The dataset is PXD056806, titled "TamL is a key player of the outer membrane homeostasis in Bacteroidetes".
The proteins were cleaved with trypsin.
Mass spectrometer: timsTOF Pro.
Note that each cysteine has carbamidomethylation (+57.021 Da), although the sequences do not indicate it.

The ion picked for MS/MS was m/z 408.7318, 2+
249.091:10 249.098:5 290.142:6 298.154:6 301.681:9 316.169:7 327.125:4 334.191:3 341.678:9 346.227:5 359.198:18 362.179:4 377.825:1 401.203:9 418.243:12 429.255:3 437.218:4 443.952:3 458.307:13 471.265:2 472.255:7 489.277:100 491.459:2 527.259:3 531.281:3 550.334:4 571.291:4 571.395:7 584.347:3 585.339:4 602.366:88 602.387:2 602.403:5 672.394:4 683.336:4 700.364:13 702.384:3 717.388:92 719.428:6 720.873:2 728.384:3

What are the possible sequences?
VDIAKDR (confident, 99%)

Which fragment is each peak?
290.142 y2; 301.681 y5^2; 359.198 y6^2; 418.243 y3; 471.265 y4-H2O; 472.255 y4-NH3; 489.277 y4; 584.347 y5-H2O; 585.339 y5-NH3; 602.366 y5; 700.364 y6-NH3; 717.388 y6

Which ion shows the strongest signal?
Ion: y4. m/z: 489.277. Corresponds to the last 4 residues (AKDR), charge 1+.

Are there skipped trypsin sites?
1 skipped, after K5.

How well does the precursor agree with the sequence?
We calculate m/z 408.7323, so the error is -1.3 ppm.

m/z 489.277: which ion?
The peak at m/z 489.277 comes from y4, that is, the last 4 residues (AKDR), charge 1+.